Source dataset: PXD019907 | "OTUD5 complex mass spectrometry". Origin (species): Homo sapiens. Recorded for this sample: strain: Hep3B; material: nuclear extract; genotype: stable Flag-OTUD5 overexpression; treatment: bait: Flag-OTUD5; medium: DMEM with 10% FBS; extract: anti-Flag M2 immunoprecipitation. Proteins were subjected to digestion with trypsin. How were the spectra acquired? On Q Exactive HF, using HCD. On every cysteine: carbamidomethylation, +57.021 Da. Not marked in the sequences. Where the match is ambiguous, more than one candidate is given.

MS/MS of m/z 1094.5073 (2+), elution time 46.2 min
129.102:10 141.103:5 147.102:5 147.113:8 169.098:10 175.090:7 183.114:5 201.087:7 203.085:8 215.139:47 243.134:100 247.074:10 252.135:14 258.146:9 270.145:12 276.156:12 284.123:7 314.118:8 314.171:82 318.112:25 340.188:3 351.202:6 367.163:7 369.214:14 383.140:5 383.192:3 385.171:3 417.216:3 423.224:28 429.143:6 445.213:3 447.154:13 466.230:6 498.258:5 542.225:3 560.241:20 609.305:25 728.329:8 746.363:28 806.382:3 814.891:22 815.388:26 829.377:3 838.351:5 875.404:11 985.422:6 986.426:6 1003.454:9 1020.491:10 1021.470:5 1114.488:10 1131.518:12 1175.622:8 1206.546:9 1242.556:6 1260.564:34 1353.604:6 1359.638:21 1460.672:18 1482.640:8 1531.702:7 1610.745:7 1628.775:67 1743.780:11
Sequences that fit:
1) IEAMDPATVEQQEHWFEK (prob. 0.99)
Modified residues: none
Calculated monoisotopic mass: 2186.9943 Da
Mass error: +2.6 ppm
Bond coverage: 16 of 17
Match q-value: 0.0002
Protein match: OTU domain-containing protein 5 (OTUD5, Q96G74)
Position in protein: 188-205
Species: Homo sapiens
Peak annotations:
- 129.102: y1-H2O+
- 141.103: internal PA-CO
- 147.113: y1+
- 169.098: internal PA
- 175.090: internal AM-CO
- 201.087: internal EA
- 203.085: internal AM
- 215.139: a2+
- 243.134: b2+
- 247.074: internal MD
- 252.135: internal PAT-H2O
- 258.146: y2-H2O+
- 270.145: internal PAT
- 276.156: y2+
- 284.123: internal DPA
- 314.171: b3+
- 318.112: internal AMD
- 369.214: internal PATV
- 385.171: internal DPAT
- 417.216: a4+
- 423.224: y3+
- 445.213: b4+
- 447.154: internal EAMD
- 498.258: internal PATVE
- 542.225: b5-H2O+
- 560.241: b5+
- 609.305: y4+
- 728.329: b7+
- 746.363: y5+
- 806.382: y13-NH3++
- 814.891: y13++
- 815.388: y13++ 13C
- 829.377: b8+
- 875.404: y6+
- 986.426: y7-NH3+
- 1003.454: y7+
- 1114.488: y8-NH3+
- 1131.518: y8+
- 1242.556: y9-H2O+
- 1260.564: y9+
- 1359.638: y10+
- 1460.672: y11+
- 1531.702: y12+
- 1610.745: y13-H2O+
- 1628.775: y13+
- 1743.780: y14+